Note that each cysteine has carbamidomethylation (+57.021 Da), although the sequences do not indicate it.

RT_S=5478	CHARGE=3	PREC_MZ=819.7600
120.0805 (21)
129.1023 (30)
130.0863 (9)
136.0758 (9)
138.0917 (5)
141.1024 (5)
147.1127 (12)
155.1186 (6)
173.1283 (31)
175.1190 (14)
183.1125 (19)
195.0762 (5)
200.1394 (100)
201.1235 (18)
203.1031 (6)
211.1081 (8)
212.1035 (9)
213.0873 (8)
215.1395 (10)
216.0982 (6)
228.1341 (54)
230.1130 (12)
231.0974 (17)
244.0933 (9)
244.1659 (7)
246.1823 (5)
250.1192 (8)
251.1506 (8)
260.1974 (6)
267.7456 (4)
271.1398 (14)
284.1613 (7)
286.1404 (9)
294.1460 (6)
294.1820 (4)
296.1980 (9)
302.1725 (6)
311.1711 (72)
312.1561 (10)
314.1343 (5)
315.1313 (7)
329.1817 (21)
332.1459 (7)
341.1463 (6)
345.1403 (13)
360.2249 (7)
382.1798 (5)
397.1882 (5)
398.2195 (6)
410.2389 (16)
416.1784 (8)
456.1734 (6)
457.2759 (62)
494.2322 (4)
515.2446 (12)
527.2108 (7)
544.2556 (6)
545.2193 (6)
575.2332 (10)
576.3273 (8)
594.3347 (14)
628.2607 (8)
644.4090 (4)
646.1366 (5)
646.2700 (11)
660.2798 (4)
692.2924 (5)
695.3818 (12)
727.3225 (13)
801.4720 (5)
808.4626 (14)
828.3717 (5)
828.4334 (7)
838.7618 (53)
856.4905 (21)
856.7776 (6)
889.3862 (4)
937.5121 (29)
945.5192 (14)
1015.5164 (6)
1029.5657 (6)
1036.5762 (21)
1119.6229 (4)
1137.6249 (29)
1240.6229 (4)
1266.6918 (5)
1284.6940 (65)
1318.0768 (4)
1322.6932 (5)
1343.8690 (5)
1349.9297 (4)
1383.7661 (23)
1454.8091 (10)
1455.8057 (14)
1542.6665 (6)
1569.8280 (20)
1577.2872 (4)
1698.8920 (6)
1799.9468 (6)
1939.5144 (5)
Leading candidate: NLTVTETQDAVFTVELTHPNVK selected as M+1
Probability correct: 0.85
PTMs: none
Calculated monoisotopic mass: 2455.2595 Da
Matched intensity: 68%
Cleavages seen: 16 of 21
Organism: Homo sapiens
Precursor neutral mass: 2456.258 Da (M+1 peak)
Residues the ladder does not order: N1-L2, V4-Q8
Assignments:
y1: 147.1127
y2: 246.1823
y3: 360.2249
y4: 457.2759
y5: 594.3347
y6: 695.3818
y7: 808.4626
y8: 937.5121
y9: 1036.5762
y10: 1137.6249
y11: 1284.6940
y12: 1383.7661
y13: 1454.8091
y14: 1569.8280
b2: 228.1341
b3: 329.1817
y1-H2O: 129.1023
y1-NH3: 130.0863
y10-H2O: 1119.6229
y11-H2O: 1266.6918
b2-NH3: 211.1081
b3-H2O: 311.1711
b3-NH3: 312.1561
b4-H2O: 410.2389
a2: 200.1394
TV-CO internal: 173.1283
TV-H2O internal: 183.1125
TV internal: 201.1235
TE-CO internal: 203.1031
PN internal: 212.1035
TE-H2O internal: 213.0873
LT internal: 215.1395
QD-CO internal: 216.0982
TQ internal: 230.1130
TE internal: 231.0974
QD internal: 244.0933
TVT-H2O internal: 284.1613
DAV internal: 286.1404
TVT internal: 302.1725
TET-H2O internal: 314.1343
QDA internal: 315.1313
TET internal: 332.1459
TQD internal: 345.1403
TQDA internal: 416.1784
immonium F: 120.0805
y13 13C: 1455.8057

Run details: The sample analysed here came from Homo sapiens. Proteolytic enzyme: trypsin. Fragmentation by HCD.